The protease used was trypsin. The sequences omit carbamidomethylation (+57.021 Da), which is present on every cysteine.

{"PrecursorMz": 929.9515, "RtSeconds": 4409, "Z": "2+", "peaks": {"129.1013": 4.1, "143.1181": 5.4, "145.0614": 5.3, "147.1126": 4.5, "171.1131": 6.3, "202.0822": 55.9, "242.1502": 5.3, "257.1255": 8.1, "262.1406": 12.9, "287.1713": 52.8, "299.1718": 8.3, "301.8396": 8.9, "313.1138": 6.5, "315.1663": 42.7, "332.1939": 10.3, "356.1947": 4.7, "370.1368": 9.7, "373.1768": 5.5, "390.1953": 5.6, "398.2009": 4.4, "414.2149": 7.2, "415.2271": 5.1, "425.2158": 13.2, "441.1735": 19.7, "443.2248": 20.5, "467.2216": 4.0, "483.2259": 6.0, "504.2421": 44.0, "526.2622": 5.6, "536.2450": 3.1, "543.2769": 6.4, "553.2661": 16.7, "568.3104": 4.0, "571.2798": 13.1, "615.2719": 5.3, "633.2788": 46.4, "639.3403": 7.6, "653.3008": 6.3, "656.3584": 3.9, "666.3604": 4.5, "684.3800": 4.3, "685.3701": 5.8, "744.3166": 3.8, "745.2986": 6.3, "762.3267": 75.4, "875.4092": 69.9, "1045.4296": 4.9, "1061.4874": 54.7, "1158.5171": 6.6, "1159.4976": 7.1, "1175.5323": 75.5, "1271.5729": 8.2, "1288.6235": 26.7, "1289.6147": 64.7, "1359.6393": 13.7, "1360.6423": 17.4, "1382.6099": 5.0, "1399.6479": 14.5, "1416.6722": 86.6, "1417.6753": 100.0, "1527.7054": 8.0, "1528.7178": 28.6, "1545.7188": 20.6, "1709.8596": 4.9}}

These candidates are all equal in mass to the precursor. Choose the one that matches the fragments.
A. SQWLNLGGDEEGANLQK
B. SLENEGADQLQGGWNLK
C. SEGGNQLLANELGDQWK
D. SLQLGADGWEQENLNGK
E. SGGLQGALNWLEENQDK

The answer is SGGLQGALNWLEENQDK, option E.

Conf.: confident, 99%
Peak labels:
129.10	y1-H2O
143.12	GL-CO internal
145.06	b2
147.11	y1
171.11	GL internal
202.08	b3
242.15	LQ internal
257.13	QGA internal
262.14	y2
287.17	a4
299.17	GLQ internal
315.17	b4
356.19	GGLQ internal
373.18	y3-NH3
390.20	y3
414.21	LNW internal
415.23	a5
425.22	b5-H2O
443.22	b5
483.23	b6-NH3
504.24	y4
553.27	b7-H2O
571.28	b7
615.27	y5-H2O
633.28	y5
666.36	b8-H2O
744.32	y6-H2O
745.30	y6-NH3
762.33	y6
875.41	y7
1061.49	y8
1158.52	y9-NH3
1175.53	y9
1288.62	y10
1359.64	y11
1360.64	y11 iso1
1399.65	y12-NH3
1416.67	y12
1417.68	y12 iso1
1527.71	y13-NH3